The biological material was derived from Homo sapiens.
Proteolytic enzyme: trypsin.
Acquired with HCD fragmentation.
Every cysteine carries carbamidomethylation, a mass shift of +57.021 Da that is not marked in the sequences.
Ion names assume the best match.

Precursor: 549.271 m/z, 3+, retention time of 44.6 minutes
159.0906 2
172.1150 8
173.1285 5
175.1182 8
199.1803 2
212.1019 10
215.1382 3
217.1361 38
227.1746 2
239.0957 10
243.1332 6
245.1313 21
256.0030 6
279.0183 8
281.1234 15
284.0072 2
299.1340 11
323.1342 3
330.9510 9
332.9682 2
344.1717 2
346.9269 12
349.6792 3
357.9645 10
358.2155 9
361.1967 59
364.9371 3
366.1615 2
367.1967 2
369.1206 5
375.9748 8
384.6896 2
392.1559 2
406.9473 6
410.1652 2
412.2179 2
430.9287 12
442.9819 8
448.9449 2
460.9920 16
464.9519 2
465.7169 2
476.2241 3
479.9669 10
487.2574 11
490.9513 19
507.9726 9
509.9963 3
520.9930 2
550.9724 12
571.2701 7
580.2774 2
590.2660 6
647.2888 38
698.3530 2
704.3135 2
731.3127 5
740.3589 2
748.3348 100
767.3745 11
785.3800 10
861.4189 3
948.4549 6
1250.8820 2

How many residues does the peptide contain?
14 residues.

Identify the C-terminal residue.
R, that is, arginine.

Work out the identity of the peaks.
175.1182 -> y1 +R, 361.1967 -> y2 +W, 476.2241 -> y3 +D, 590.2660 -> y4 +N, 647.2888 -> y5 +G, 748.3348 -> y6 +T, 861.4189 -> y7 +I, 948.4549 -> y8 +S, 580.2774 -> y10^2 +PN, 245.1313 -> b2 +ML, 358.2155 -> b3 +L, 487.2574 -> b4 +E, 698.3530 -> b6 +PN, 785.3800 -> b7 +S, 344.1717 -> y2-NH3, 731.3127 -> y6-NH3, 366.1615 -> y6-NH3^2, 571.2701 -> y10-H2O^2, 767.3745 -> b7-H2O, 217.1361 -> a2, 199.1803 -> int. LL-CO, 212.1019 -> int. PN, 215.1382 -> int. IT, 227.1746 -> int. LL, 243.1332 -> int. LE, 281.1234 -> int. PNS-H2O, 299.1340 -> int. PNS, 412.2179 -> int. PNSI, 159.0906 -> imm(W)

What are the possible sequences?
MLLEPNSITGNDWR (confidence 99%)

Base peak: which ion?
m/z 748.3348 is identified as y6, representing the last 6 residues (TGNDWR), charge 1+.

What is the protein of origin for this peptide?
UNC5C-like protein (UNC5CL, Q8IV45), residues 418 to 431.

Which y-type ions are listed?
y1, y2, y3, y4, y5, y6, y7, y8 and y10.